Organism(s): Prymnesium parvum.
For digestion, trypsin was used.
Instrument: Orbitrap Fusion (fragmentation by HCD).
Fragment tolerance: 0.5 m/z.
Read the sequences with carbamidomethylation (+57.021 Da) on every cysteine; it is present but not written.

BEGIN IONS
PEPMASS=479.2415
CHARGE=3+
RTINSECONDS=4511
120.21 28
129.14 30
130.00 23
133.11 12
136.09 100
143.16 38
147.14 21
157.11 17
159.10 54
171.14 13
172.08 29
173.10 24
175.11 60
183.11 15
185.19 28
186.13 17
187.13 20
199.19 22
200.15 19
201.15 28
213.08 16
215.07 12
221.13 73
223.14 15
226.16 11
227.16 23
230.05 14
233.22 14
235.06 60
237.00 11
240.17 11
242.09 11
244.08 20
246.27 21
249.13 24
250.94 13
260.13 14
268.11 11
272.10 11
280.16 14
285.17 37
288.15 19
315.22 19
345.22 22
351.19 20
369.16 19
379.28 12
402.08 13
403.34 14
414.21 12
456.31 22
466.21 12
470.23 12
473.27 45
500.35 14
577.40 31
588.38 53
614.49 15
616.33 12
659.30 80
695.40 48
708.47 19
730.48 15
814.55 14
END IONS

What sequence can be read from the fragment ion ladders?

For precursor m/z 479.2415 and charge 3+: neutral mass 1434.703 Da.

y ladder (C-terminus first), start = water + proton (19.018):
y1 175.11: +156.09 = R
y2 246.27: +71.16 = A
y3 345.22: +98.95 = V
y4 473.27: +128.05 = K/Q
y5 588.38: +115.11 = D
y6 659.30: +70.92 = A
Going from the last y ion to the whole peptide (MH+): 776.41 = an unread stretch

Reading from the N-terminal end, the b series starts at a proton (1.007):
b2 172.08: +171.07 = a gap that fits G + N (order open)
b3 285.17: +113.09 = L/I
b4 414.21: +129.04 = E
b5 577.40: +163.19 = Y

Across the two ladders, b 577.40 to the complement of y 659.30: 200.02 = a gap that fits A + E, or L/I + S, or T + V (order open)

The steps fix {171.07}LEY{200.02}AD(K/Q)VAR, where a mass stands for residues that they leave open. Mass does not tell L from I, so L stands for either.

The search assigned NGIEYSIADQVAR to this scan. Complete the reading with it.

The gap of 171.07 is NG, calculated 171.064.
The gap of 200.02 is SI, calculated 200.116.
Its calculated mass is 1434.710 Da, and the precursor gives 1434.703.

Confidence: 0.99
Assigned peaks:
ion	m/z
immonium Y	136.09
y6	659.30
y1	175.11
y5	588.38
y4	473.27
b3	285.17
b5	577.40
b2	172.08
y3	345.22
y2	246.27
y1-H2O	157.11
b4	414.21
b3-NH3	268.11